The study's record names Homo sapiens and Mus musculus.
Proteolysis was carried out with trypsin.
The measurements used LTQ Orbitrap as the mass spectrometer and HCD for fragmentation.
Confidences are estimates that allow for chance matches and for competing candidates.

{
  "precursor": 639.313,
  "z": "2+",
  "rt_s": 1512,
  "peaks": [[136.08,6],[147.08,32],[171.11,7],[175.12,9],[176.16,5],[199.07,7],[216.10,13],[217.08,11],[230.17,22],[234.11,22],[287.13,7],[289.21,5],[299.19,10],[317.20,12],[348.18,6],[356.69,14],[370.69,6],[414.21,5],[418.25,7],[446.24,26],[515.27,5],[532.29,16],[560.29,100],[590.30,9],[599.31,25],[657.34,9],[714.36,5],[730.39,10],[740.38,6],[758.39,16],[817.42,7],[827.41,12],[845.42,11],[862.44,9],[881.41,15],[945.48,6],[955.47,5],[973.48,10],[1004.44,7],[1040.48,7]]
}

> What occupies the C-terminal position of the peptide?
The residue is glutamine (Q).

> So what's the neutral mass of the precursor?
With 1.00728 as the proton mass, (m/z − 1.00728) × 2 = 1276.611 Da.

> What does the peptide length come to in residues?
Residue count: 10.

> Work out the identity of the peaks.
y1 147.08
y2-H2O 216.10
y2-NH3 217.08
whole tag 230.17
y2 234.11
y3-H2O 287.13
a1 289.21
b1 317.20
a2 418.25
b2 446.24
a3 532.29
b3 560.29
b4 657.34
a5 730.39
b5-H2O 740.38
b5 758.39
a6 817.42
b6-H2O 827.41
b6 845.42
a7 945.48
b7-H2O 955.47
b7 973.48

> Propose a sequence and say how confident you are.
1. [+229.1629]-SENPTSQASQ (confident, 99%)

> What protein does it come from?
LIM domain-binding protein 1 (LDB1, Q86U70, Homo sapiens), residues 402 to 411; the same sequence is also encoded elsewhere (other genes: 1).